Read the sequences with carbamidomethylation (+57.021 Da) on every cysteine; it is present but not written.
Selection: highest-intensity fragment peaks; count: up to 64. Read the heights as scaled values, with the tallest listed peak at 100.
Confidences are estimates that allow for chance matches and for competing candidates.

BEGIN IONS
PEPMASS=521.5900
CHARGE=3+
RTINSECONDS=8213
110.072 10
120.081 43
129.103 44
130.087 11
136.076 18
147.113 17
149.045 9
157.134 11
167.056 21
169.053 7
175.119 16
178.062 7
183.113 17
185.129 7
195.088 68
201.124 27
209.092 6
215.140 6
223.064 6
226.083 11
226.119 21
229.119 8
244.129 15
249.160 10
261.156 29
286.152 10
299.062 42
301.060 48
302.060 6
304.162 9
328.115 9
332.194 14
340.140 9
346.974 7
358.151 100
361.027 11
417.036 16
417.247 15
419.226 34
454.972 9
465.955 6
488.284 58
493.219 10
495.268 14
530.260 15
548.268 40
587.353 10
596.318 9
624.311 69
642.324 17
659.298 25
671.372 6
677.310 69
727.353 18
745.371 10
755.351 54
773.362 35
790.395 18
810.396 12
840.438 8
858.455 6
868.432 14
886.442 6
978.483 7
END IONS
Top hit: ENLREMIEESANK (0.99)
Modified residues: none; Monoisotopic mass: 1561.7406 Da; Precursor error: +4.8 ppm; Source protein: Cell division control protein 45 homolog (CDC45, O75419); Neutral mass: 1561.748 Da; Residues the ladder does not order: E1-E5
Annotation:
b5-H2O 624.311
y6 677.310
b6-H2O 755.351
y1-H2O 129.103
y5 548.268
b6 773.362
y4 419.226
y2 261.156
y6-H2O 659.298
y7 790.395
y1 147.113
b5 642.324
y5-H2O 530.260
y2-NH3 244.129
b7-H2O 868.432
y3 332.194
b4-H2O 495.268
y1-NH3 130.087
b2-H2O 226.083
a6 745.371
b7 886.442
a7 858.455

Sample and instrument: Organism(s): Homo sapiens. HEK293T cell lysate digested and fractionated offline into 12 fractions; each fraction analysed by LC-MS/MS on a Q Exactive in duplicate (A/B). Recorded for this sample: strain: HEK293T; material: cells; method: Q Exactive, data-dependent MS/MS. The proteins underwent trypsin digestion. Fragment ions were generated by HCD.